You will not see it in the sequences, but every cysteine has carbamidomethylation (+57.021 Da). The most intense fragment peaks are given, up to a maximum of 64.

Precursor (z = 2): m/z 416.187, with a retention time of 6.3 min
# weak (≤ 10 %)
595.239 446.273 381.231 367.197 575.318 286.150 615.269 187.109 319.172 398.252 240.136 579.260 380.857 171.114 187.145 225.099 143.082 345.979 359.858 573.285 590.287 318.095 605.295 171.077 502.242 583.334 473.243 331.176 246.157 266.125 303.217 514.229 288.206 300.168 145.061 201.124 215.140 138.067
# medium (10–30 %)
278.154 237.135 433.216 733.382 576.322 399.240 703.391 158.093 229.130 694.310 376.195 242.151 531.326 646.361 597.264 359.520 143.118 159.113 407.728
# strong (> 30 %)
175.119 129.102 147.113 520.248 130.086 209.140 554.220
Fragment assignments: 129.10 is y(1)-H2O; 130.09 is y(1)-NH3; 147.11 is y(1); 209.14 is a(2); 237.14 is b(2); 278.15 is y(2); 318.10 is SDD internal; 554.22 is b(5); 595.24 is y(5); 694.31 is y(6)
Best candidate: HVSDDMK
Estimated confidence: very high
Not ruled out: none close
Molecular formula: C33H54N10O13S | Theoretical neutral mass: 830.3593 Da | Taxon: Homo sapiens | Order not shown by the fragments: S3-D5

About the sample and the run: This one is from Homo sapiens. Conditions of this sample: material: laser-microdissected glomeruli (FFPE kidney biopsy). Digestion was done with trypsin.